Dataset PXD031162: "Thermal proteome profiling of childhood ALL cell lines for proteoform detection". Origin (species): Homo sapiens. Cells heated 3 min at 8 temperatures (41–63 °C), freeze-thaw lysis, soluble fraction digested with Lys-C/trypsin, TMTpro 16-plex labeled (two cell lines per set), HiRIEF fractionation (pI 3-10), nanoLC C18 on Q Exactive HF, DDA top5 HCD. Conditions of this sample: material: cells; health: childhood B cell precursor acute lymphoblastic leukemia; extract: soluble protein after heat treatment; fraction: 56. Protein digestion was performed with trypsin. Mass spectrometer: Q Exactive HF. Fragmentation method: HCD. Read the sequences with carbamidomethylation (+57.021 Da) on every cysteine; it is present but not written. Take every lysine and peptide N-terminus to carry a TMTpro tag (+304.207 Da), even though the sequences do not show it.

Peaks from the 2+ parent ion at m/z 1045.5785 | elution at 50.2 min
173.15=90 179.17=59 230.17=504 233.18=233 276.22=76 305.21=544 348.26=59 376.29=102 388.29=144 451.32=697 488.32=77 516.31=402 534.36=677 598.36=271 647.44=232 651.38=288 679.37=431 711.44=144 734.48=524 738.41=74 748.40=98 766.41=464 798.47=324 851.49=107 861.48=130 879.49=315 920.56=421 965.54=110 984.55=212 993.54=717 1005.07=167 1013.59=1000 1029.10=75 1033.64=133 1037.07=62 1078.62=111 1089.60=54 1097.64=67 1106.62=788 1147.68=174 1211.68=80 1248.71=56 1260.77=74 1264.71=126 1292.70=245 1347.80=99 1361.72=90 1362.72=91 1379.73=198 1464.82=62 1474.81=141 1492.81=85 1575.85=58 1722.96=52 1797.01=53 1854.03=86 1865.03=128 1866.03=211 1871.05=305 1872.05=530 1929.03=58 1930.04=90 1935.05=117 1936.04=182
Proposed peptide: PNYSLNLWSIM(+15.99)K
Confidence in the match: 90%
Modifications: oxidation on M11
Elemental formula: C84[13C]14H154N18[15N]4O25S
Precursor mass error: -4.9 ppm
Explained intensity: 77%
Bonds covered: 10 of 11
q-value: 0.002
Marked peaks:
| m/z | ion |
|---|---|
| 1013.59 | parent-CH4SO++ |
| 1106.62 | b7 |
| 993.54 | b6 |
| 451.32 | y1 |
| 534.36 | y2-CH4SO |
| 305.21 | whole tag |
| 734.48 | y4-CH4SO |
| 766.41 | b4 |
| 679.37 | b3 |
| 920.56 | y5-CH4SO |
| 516.31 | b2 |
| 798.47 | y4 |
| 879.49 | b5 |
| 651.38 | a3 |
| 598.36 | y2 |
| 1292.70 | b8 |
| 647.44 | y3-CH4SO |
| 984.55 | y5 |
| 1379.73 | b9 |
| 1147.68 | y7-CH4SO |
| 711.44 | y3 |
| 1474.81 | b10-H2O |
| 1033.64 | y6-CH4SO |
| 861.48 | b5-H2O |
| 1264.71 | a8 |
| 1078.62 | a7 |
| 965.54 | a6 |
| 851.49 | a5 |
| 1347.80 | y9-CH4SO |
| 748.40 | b4-H2O |
| 1362.72 | b9-H2O isotope |
| 1361.72 | b9-H2O |
| 1492.81 | b10 |
| 1211.68 | y7 |
| 488.32 | a2 |
| 738.41 | a4 |
| 1260.77 | y8-CH4SO |
| 1097.64 | y6 |
| 1037.07 | parent-NH3++ |
| 1464.82 | a10 |
| 1575.85 | b11-CH4SO |
| 1089.60 | b7-NH3 |